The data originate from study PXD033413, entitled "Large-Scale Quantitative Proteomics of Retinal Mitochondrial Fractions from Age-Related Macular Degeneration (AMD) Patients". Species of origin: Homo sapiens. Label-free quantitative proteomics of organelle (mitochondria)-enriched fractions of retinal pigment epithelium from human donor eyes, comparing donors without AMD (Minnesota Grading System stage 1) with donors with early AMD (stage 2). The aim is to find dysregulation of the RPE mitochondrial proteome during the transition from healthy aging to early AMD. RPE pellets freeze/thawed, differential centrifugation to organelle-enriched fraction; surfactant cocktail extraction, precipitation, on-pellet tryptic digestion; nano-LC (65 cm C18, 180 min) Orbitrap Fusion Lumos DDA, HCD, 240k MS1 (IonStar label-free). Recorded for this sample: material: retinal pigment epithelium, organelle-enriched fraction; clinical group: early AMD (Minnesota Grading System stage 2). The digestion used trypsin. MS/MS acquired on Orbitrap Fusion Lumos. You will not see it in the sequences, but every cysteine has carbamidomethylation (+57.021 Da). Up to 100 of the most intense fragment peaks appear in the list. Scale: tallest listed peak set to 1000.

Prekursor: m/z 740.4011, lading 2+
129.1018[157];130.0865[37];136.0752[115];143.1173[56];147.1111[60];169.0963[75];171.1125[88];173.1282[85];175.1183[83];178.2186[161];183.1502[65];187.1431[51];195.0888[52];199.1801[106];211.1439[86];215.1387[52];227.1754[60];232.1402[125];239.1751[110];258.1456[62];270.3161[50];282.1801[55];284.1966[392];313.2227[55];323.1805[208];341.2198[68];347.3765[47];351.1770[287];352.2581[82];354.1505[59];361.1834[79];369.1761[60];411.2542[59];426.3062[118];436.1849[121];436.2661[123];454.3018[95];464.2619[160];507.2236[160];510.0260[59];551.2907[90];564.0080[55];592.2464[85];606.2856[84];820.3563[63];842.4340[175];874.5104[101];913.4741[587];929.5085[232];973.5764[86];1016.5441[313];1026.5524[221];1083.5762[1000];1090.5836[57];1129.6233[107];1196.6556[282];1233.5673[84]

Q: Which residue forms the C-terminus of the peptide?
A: K, lysine.

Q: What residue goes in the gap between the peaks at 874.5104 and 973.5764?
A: The gap amounts to 99.0660; the matching residue is valine (V) at residue mass 99.0684.

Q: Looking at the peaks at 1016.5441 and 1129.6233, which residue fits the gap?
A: Between the peaks lies a gap of 113.0792, matching leucine or isoleucine (L/I), for which the residue mass is 113.0841.

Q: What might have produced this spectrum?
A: VGGHISPLLVACEK
Posterior probability: 0.99

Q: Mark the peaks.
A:
* 129.1018 = a2
* 130.0865 = y1-NH3
* 147.1111 = y1
* 258.1456 = y2-H2O
* 284.1966 = int. LVA
* 323.1805 = a4
* 351.1770 = b4
* 436.1849 = y3
* 436.2661 = a5
* 464.2619 = b5
* 507.2236 = y4
* 551.2907 = b6
* 606.2856 = y5
* 874.5104 = b9
* 929.5085 = y8
* 973.5764 = b10
* 1016.5441 = y9
* 1129.6233 = y10